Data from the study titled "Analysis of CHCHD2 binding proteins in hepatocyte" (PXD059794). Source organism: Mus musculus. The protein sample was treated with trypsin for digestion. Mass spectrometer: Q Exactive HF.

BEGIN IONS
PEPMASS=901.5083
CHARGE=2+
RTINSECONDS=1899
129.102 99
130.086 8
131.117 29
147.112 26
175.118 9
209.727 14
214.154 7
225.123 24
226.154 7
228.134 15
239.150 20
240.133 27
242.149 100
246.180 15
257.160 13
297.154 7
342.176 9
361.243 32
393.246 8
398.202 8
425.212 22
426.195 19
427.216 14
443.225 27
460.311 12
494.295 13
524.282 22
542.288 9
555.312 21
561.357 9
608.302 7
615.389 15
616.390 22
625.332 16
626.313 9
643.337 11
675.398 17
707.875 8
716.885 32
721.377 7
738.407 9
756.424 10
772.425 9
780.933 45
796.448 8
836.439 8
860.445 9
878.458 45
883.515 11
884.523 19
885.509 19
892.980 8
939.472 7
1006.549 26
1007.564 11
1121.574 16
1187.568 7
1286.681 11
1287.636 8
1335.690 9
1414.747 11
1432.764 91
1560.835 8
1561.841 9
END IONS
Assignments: {"129.102": "y1-18", "130.086": "y1-17", "147.112": "y1", "214.154": "a2", "225.123": "b2-17", "226.154": "int. KP", "242.149": "b2", "246.180": "y2", "257.160": "int. QK", "393.246": "y3", "427.216": "int. PTLD", "494.295": "y4", "555.312": "int. PTLDK", "707.875": "y13-18^2", "716.885": "y13^2", "772.425": "y14-17^2", "780.933": "y14^2", "796.448": "b7", "836.439": "y15-17^2", "860.445": "y8-18", "878.458": "y8", "892.980": "p-17^2", "1006.549": "y9", "1121.574": "y10", "1414.747": "y13-18", "1432.764": "y13"}
Likeliest peptide: IQKPTLDKPSAETFVK
Conf.: 99%
Calculated monoisotopic mass: 1800.9985 Da
Mass error: +1.9 ppm
Explained intensity: 56%
Backbone bonds with an ion: 9 of 15
Protein: Very-long-chain 3-oxoacyl-CoA reductase (Hsd17b12, O70503)